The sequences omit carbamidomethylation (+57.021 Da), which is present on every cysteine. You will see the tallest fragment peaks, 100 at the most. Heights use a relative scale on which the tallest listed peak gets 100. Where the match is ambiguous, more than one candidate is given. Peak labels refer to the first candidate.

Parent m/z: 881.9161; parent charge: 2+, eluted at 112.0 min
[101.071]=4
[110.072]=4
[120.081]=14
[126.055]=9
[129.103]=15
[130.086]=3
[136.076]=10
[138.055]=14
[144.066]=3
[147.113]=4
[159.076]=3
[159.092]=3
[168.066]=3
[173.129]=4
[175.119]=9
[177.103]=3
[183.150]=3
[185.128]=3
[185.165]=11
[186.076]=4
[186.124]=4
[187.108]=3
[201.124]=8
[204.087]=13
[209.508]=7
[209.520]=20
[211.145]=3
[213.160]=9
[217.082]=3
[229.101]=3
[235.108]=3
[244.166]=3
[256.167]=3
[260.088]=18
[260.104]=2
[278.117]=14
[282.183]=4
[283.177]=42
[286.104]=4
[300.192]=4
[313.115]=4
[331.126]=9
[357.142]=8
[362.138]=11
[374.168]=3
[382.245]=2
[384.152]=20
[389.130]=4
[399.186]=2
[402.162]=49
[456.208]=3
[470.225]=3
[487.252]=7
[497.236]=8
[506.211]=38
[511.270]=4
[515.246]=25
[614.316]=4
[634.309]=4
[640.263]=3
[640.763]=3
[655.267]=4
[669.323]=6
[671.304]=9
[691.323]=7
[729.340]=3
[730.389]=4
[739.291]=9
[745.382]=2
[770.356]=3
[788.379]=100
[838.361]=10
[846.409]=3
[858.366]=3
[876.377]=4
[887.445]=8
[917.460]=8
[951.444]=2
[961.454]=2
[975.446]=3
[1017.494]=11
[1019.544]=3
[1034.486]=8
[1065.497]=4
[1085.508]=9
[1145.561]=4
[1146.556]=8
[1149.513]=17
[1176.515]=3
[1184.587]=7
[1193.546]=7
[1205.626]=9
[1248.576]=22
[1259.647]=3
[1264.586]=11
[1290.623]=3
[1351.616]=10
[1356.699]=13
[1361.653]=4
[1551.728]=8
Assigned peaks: {"278.117": "y(2)", "506.211": "y(4)", "634.309": "y(5)", "691.323": "y(6)", "788.379": "y(7)", "887.445": "y(8)", "1034.486": "y(9)", "1149.513": "y(10)", "1248.576": "y(11)", "1361.653": "y(12)", "260.088": "b(3)", "331.126": "b(4)", "402.162": "b(5)", "515.246": "b(6)", "614.316": "b(7)", "729.340": "b(8)", "876.377": "b(9)", "975.446": "b(10)", "260.104": "y(2)-H2O", "1085.508": "y(10)-CH4SO", "1184.587": "y(11)-CH4SO", "313.115": "b(4)-H2O", "384.152": "b(5)-H2O", "497.236": "b(6)-H2O", "858.366": "b(9)-H2O", "669.323": "b(14)-NH3(2+)", "374.168": "a(5)", "487.252": "a(6)", "185.128": "int(AI)", "185.165": "int(IV-CO)", "186.124": "int(GK)", "213.160": "int(IV)", "229.101": "int(PM)", "256.167": "int(AAI)", "283.177": "int(PGK)", "362.138": "int(VDM(+15.99))", "382.245": "int(VPGK)", "389.130": "int(PMC)", "511.270": "int(PGKPM)", "671.304": "int(PGKPMC)"}
Leading candidate: SGDAAIVDM(+15.99)VPGKPMCV [high, 99%]
PTMs: oxidation on M9 | Theoretical neutral mass: 1761.8100 Da | Error: +4.4 ppm | Bonds covered: 12 of 16 | Neutral mass: 1761.818 Da | Order not shown by the fragments: S1-D3, P14-M15, C16-V17

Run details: This sample is of Homo sapiens origin. Recorded for this sample: material: stimulated saliva; extract: LysC and trypsin digest; method: nano-LC C18 reversed phase, Q Exactive HF, top12 DDA HCD. For these spectra the fragmentation method was HCD.